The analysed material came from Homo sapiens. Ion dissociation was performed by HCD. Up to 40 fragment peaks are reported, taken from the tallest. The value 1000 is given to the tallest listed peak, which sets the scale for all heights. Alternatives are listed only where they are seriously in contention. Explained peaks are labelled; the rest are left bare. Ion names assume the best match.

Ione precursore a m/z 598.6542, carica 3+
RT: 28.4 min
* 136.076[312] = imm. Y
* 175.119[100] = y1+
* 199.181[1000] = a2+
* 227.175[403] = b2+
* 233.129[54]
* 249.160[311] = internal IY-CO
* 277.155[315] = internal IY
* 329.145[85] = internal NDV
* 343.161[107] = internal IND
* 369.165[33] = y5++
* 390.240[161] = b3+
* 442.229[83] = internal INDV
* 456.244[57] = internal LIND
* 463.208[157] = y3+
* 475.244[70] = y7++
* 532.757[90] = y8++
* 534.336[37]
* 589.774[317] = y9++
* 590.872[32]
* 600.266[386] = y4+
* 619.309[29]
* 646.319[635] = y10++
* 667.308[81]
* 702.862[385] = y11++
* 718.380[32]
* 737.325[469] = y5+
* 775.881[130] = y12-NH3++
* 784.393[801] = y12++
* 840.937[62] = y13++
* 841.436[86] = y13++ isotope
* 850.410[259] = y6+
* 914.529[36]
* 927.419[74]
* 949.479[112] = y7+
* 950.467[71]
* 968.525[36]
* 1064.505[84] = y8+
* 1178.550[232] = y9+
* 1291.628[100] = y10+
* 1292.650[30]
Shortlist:
1) LIYLINDVLHHC[+57.0215]QR, probability 99%
PTMs: carbamidomethylation on C12
Formula: C80H128N24O21S
Error: +0.1 ppm
Intensity explained: 93%
Protein: Calcium homeostasis endoplasmic reticulum protein (CHERP, Q8IWX8)
Location: 214-227
Measured neutral mass: 1792.941 Da
Order not shown by the fragments: C12-Q13